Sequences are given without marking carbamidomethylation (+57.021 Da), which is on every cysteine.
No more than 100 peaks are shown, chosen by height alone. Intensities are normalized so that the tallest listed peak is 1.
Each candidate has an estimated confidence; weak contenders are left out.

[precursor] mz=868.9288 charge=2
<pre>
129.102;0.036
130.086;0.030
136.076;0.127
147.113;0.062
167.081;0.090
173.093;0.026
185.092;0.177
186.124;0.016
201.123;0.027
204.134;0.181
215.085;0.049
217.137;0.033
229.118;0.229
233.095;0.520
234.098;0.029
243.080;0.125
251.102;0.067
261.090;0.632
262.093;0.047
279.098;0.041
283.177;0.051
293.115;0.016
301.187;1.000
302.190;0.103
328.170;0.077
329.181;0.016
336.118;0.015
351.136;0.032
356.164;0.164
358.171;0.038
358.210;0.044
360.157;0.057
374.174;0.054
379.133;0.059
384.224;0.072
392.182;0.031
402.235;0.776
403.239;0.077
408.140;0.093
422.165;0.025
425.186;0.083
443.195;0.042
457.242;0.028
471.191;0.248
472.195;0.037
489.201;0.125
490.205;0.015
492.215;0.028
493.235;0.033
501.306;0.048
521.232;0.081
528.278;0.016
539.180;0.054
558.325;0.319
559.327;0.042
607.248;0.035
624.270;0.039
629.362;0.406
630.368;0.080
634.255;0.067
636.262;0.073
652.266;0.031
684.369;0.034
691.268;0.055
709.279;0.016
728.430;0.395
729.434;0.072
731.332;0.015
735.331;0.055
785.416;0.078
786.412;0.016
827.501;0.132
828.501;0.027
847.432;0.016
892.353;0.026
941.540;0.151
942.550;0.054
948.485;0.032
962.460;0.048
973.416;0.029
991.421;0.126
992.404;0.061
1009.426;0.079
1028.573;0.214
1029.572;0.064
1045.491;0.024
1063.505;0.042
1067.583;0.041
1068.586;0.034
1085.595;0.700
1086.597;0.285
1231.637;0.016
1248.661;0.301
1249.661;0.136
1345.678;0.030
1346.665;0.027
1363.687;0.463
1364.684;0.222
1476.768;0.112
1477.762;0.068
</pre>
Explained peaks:
147.113  y1 +K
204.134  y2 +G
301.187  y3 +P
402.235  y4 +T
501.306  y5 +V
558.325  y6 +G
629.362  y7 +A
728.430  y8 +V
827.501  y9 +V
941.540  y10 +N
1028.573  y11 +S
1085.595  y12 +G
1248.661  y13 +Y
1363.687  y14 +D
1476.768  y15 +I
261.090  b2 +EM
374.174  b3 +I
489.201  b4 +D
652.266  b5 +Y
709.279  b6 +G
1009.426  b9 +SNV
129.102  y1-18
130.086  y1-17
186.124  y2-18
283.177  y3-18
384.224  y4-18
1067.583  y12-18
1231.637  y13-17
1345.678  y14-18
1346.665  y14-17
243.080  b2-18
356.164  b3-18
471.191  b4-18
634.255  b5-18
892.353  b8-18
991.421  b9-18
992.404  b9-17
233.095  a2
624.270  a5
201.123  internal VT
229.118  internal ID
251.102  internal DY-28
279.098  internal DY
329.181  internal AGVT
336.118  internal DYG
358.171  internal GSNV
360.157  internal MID
392.182  internal IDY
422.165  internal YGSN
136.076  immonium Y
234.098  a2 isotope
262.093  b2 isotope
302.190  y3 isotope
403.239  y4 isotope
472.195  b4-18 isotope
490.205  b4 isotope
559.327  y6 isotope
630.368  y7 isotope
729.434  y8 isotope
828.501  y9 isotope
942.550  y10 isotope
1029.572  y11 isotope
1068.586  y12-18 isotope
1086.597  y12 isotope
1249.661  y13 isotope
1364.684  y14 isotope
1477.762  y15 isotope
Best candidate: EMIDYGSNVVAGVTPGK 99%
PTMs: none
Molecular formula: C75H121N19O26S
Theoretical neutral mass: 1735.8451 Da
Mass error: -1.2 ppm
Backbone bonds with an ion: 15 of 16
Order not shown by the fragments: E1-M2

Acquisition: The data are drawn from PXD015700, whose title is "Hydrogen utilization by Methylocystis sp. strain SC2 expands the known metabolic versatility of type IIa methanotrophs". Sample source (organism): Methylocystis hydrogenophila. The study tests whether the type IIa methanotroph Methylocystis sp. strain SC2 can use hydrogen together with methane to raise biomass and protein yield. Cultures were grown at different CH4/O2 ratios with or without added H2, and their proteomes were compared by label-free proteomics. Peptides were generated by digestion with trypsin. MS/MS acquired on Q Exactive.